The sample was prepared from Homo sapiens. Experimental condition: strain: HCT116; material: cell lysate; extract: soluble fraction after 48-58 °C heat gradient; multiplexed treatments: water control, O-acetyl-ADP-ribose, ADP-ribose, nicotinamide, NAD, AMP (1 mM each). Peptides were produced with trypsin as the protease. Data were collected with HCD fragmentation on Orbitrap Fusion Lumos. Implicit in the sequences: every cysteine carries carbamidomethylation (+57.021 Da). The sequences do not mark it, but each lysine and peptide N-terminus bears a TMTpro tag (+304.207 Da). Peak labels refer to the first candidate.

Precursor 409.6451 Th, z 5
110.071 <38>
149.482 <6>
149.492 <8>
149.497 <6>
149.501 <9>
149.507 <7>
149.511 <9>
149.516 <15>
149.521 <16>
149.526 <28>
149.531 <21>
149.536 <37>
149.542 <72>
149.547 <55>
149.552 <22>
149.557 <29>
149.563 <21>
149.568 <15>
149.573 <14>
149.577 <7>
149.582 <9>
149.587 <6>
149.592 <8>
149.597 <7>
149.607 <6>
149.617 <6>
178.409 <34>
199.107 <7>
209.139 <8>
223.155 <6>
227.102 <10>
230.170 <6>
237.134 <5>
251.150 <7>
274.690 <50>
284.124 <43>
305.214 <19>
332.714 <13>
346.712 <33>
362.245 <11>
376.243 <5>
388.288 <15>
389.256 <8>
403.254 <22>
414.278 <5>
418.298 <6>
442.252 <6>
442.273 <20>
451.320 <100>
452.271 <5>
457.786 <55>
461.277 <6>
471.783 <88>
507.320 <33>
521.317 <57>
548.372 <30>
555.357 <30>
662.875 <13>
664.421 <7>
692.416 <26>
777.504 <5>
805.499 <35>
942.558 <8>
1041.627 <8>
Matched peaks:
451.320 y1 +K
548.372 y2 +P
274.690 y2^2
442.273 b1 +H
555.357 b2 +I
692.416 b3 +H
346.712 b3^2
805.499 b4 +L
403.254 b4^2
942.558 b5 +H
471.783 b5^2
1041.627 b6 +V
521.317 b6^2
662.875 b9^2 +PEG
442.252 b9^3
414.278 a1
664.421 a3
777.504 a4
199.107 internal TP
209.139 internal HV-CO
223.155 internal IH-CO
227.102 internal PE
237.134 internal HV
251.150 internal IH
284.124 internal PEG
110.071 immonium H
305.214 intact tag
Ranking: {"HIHLHVPEGATPK": 0.99}
Mods: only the fixed ones; Backbone bonds with an ion: 9 of 12; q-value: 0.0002; Protein: Lon protease homolog, mitochondrial (LONP1, P36776); Protein positions: 839-851; Precursor neutral mass: 2043.189 Da; Peptide ends: one end was not made by the enzyme; Stretches of unproven order: P7-G9, A10-T11